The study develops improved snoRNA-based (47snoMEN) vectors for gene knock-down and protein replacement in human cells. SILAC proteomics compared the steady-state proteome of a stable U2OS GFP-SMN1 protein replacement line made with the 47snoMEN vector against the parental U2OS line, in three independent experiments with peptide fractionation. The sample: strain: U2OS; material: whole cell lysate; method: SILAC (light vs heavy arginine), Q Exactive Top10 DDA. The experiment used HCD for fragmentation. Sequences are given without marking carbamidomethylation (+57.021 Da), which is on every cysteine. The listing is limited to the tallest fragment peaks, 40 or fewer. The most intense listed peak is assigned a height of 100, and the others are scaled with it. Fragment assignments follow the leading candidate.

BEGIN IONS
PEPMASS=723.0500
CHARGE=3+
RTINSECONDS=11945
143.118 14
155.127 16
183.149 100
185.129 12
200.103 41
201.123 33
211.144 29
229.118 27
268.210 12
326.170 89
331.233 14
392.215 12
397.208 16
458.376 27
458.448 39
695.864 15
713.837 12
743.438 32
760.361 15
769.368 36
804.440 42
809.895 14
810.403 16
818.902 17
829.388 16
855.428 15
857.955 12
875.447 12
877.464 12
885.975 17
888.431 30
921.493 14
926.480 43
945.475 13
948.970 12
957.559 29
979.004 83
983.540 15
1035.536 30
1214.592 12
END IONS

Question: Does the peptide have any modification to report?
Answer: No, there is none to report.

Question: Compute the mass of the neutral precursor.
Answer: Multiplying (m/z − 1.00728) by 3 gives a neutral mass of 2166.128 Da.

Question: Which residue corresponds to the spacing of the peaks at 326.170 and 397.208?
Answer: Here the gap is 71.038, a match for alanine (A) with its residue mass of 71.037.

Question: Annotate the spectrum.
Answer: 331.233: y3; 743.438: y7; 957.559: y9; 804.440: y15^2; 885.975: y16^2; 921.493: y17^2; 979.004: y18^2; 1035.536: y19^2; 211.144: b2; 326.170: b3; 397.208: b4; 945.475: b9; 201.123: y2-NH3; 695.864: y13-NH3^2; 877.464: y16-NH3^2; 183.149: a2; 185.129: LA internal; 229.118: LD internal

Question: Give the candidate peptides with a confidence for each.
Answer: PLDAYSIQGQHTISPLDLAK
Est. probability: 0.99
Also possible: none

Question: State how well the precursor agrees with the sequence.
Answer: Computed m/z 723.0513, giving -1.8 ppm error.